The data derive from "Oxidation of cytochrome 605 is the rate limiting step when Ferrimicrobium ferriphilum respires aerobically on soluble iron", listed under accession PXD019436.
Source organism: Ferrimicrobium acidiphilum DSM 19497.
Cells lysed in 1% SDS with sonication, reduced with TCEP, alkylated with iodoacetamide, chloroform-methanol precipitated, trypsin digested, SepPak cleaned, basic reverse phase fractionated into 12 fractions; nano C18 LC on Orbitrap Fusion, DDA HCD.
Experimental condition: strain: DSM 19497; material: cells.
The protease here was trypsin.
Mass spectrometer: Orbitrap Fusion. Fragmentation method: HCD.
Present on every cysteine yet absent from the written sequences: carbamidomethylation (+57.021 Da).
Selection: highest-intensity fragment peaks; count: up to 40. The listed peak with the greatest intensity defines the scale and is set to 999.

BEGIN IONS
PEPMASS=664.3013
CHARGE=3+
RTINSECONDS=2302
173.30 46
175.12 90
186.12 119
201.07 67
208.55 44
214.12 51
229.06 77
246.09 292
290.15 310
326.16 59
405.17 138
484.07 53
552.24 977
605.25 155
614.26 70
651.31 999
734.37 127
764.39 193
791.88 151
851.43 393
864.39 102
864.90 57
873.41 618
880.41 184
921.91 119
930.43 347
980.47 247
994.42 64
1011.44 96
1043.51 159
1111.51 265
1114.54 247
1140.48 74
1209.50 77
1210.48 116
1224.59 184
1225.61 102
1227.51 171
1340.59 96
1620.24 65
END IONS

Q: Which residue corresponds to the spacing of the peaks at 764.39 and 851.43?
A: Spacing 87.04 -> serine (S), residue mass 87.03.

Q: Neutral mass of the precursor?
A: 1989.882 Da. Working: subtract the proton mass 1.00728 from the m/z, then multiply by 3.

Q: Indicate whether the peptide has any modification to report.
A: No modification to report.

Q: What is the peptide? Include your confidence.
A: MNYDDKLMESLVFDDR
Match confidence: 99%
Close rivals: n/a

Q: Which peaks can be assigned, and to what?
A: 175.12 y1 | 229.06 b2-NH3 | 246.09 b2 | 290.15 y2 | 326.16 y5 2+ | 405.17 y3 | 552.24 y4 | 605.25 b10-H2O 2+ | 614.26 b10 2+ | 651.31 y5 | 734.37 y12 2+ | 764.39 y6 | 791.88 y13 2+ | 851.43 y7 | 864.90 y14-NH3 2+ | 873.41 y14 2+ | 921.91 y15-NH3 2+ | 930.43 y15 2+ | 980.47 y8 | 994.42 b8-NH3 | 1011.44 b8 | 1111.51 y9 | 1140.48 b9 | 1209.50 b10-H2O | 1210.48 b10-NH3 | 1224.59 y10 | 1227.51 b10 | 1340.59 b11

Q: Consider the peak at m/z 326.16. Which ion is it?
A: Ion y5 2+ is the peak at m/z 326.16: the last 5 residues (VFDDR), charge 2+.

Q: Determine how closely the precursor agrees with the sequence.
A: The m/z should be 664.3010 in theory, so the error is +0.4 ppm.

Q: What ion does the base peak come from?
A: The signal at m/z 651.31 corresponds to y5, namely the last 5 residues (VFDDR), charge 1+.

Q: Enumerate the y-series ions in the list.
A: y1, y2, y3, y4, y5, y6, y7, y8, y9, y10, y12, y13, y14 and y15.